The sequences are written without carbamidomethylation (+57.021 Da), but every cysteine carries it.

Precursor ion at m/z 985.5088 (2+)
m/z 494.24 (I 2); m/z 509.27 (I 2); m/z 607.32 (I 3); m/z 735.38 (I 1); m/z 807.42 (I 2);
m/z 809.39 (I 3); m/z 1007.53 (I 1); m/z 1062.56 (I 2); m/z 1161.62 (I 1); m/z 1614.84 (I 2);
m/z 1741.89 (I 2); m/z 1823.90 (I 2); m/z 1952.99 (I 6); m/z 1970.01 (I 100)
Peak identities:
ion	m/z
b4	494.24
y4	509.27
b5	607.32
b6	735.38
y13++	807.42
y6	809.39
y8	1007.53
b9	1062.56
b10	1161.62
y14	1741.89
b15	1823.90
parent	1970.01
Putative peptide: VEQHIQDIVVHYTFNK
Probability: 99%
PTMs: none
Monoisotopic mass: 1969.0058 Da
Organism: Mus musculus
Neutral mass: 1969.003 Da
Specificity: one end was not made by the enzyme

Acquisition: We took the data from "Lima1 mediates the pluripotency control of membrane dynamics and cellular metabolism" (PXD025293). Species: Mus musculus. The study examines the role of Lima1 in mouse embryos and pluripotent stem cells, including its control by the naive pluripotency circuit and its function in membrane blebbing and mitochondrial energetics. This proteomics dataset identifies potential Lima1 interactors by proximity-dependent biotinylation followed by enrichment of biotinylated peptides. Experimental condition: treatment: proximity-dependent biotinylation of Lima1 interactors; extract: anti-biotin antibody enrichment of biotinylated peptides. For digestion, trypsin was used. Mass spectrometer: timsTOF Pro. Fragment peaks have been charge-reduced to 1+ wherever their charge could be determined.